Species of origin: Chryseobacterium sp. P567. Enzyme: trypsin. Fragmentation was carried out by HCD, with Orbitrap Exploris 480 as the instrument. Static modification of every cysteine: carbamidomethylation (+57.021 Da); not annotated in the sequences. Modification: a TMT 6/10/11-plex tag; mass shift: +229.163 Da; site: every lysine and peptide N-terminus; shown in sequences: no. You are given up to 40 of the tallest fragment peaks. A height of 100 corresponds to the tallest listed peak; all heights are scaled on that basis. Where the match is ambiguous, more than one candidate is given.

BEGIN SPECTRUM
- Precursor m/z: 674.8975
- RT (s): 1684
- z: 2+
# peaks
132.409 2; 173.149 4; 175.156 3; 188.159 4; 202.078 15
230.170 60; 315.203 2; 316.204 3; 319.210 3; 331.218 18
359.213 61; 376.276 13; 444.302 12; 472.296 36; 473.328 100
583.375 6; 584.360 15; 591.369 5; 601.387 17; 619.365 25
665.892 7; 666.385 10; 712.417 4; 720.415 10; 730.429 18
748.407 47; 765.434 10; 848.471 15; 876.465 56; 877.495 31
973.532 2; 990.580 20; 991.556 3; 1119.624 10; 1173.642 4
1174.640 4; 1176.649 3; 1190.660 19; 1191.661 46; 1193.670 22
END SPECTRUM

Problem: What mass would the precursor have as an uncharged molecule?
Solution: It comes to 1347.780 Da, via (m/z − 1.00728) × 2.

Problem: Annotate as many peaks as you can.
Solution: 376.28 (y1), 473.33 (y2), 601.39 (y3), 730.43 (y4), 877.50 (y5), 990.58 (y6), 359.21 (b1), 472.30 (b2), 619.37 (b3), 748.41 (b4), 876.47 (b5), 583.38 (y3-H2O), 584.36 (y3-NH3), 712.42 (y4-H2O), 331.22 (a1), 444.30 (a2), 591.37 (a3), 720.42 (a4), 848.47 (a5), 665.89 (parent-H2O^2), 666.39 (parent-NH3^2), 230.17 (intact tag)

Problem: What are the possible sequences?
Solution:
- EIFEQPK [almost certain, 99%]

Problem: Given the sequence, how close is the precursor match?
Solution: The error is 0.0 ppm relative to the theoretical m/z of 674.8975.

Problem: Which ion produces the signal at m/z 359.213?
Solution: The ion b1 accounts for m/z 359.213: the first residue (E), charge 1+.

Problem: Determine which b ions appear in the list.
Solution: b1, b2, b3, b4 and b5.

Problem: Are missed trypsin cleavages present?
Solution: Zero missed sites.